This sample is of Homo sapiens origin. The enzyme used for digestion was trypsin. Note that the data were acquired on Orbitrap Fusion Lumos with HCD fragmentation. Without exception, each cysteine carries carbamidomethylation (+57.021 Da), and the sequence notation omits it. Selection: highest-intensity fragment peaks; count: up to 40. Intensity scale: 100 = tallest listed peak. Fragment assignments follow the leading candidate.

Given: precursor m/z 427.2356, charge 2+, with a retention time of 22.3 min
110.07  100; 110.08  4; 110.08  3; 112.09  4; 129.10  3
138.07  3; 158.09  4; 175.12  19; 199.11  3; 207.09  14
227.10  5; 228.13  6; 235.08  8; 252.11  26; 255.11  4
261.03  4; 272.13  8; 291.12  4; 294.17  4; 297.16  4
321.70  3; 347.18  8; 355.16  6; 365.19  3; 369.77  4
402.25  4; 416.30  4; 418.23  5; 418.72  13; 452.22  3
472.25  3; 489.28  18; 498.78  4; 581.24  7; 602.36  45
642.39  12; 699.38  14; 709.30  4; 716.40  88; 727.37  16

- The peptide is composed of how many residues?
  It contains 7 residues.

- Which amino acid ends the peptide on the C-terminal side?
  Arginine [R].

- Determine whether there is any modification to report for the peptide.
  No, nothing to report.

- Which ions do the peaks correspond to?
  175.12 y1 +R
402.25 y3 +LN
489.28 y4 +S
602.36 y5 +L
716.40 y6 +N
252.11 b2 +HN
365.19 b3 +L
452.22 b4 +S
158.09 y1-NH3
272.13 y2-NH3
472.25 y4-NH3
699.38 y6-NH3
235.08 b2-NH3
347.18 b3-H2O
418.23 precursor-H2O++
418.72 precursor-NH3++
228.13 int. NL
110.07 imm. H
112.09 imm. R-NH3

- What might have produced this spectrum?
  {"HNLSLNR": "99%"}

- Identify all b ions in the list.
  b2, b3 and b4.

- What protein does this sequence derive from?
  Forkhead box protein K1 (FOXK1, P85037), residues 355 to 361; the same sequence is also encoded elsewhere (other genes: 1).